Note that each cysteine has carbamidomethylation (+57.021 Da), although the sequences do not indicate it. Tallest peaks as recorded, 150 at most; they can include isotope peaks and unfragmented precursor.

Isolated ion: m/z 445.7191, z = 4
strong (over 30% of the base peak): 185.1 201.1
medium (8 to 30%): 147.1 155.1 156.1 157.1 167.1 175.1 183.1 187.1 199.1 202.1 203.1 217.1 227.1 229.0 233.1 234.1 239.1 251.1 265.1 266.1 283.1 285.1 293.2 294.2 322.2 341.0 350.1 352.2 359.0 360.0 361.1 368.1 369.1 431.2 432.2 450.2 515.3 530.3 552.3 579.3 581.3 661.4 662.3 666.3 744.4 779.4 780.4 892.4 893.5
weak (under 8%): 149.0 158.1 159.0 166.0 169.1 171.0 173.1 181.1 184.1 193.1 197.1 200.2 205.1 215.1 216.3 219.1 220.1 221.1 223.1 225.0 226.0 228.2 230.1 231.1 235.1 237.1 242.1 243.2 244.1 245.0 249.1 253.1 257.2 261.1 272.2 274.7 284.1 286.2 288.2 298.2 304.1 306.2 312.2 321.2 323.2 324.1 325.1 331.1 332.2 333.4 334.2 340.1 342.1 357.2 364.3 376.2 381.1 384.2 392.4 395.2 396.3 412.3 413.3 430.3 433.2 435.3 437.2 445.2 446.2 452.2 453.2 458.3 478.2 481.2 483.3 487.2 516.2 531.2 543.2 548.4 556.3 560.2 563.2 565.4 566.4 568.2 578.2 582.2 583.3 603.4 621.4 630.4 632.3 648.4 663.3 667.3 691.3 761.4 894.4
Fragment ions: 167.1: y_1-H2O; 185.1: y_1; 265.1: a_2; 293.2: b_2; 322.2: y_2; 450.2: y_3; 515.3: y_8²⁺; 579.3: y_4; 666.3: y_5; 667.3: y_5 M+1; 744.4: y_12²⁺; 779.4: y_6; 780.4: y_6 M+1; 892.4: y_7; 893.5: y_7 M+1
Top candidate: YEDLETHLLSEQHR(+10), almost certain
Mods: a heavy SILAC label on R14
Chemical formula: C70[13C]6H116N18[15N]4O27
Mass error: +0.6 ppm
Protein match: Protein DBF4 homolog A (DBF4, Q9UBU7)
Position in protein: 303-316
Observed mass: 1778.847 Da
Stretches of unproven order: Y1-E2, D3-T6

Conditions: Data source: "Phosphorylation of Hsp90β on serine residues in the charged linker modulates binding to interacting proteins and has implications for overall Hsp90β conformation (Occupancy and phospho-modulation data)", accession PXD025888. Source organism: Homo sapiens. Tandem mass spectra were obtained on Orbitrap Fusion. Fragment m/z values are accurate only to about 0.5.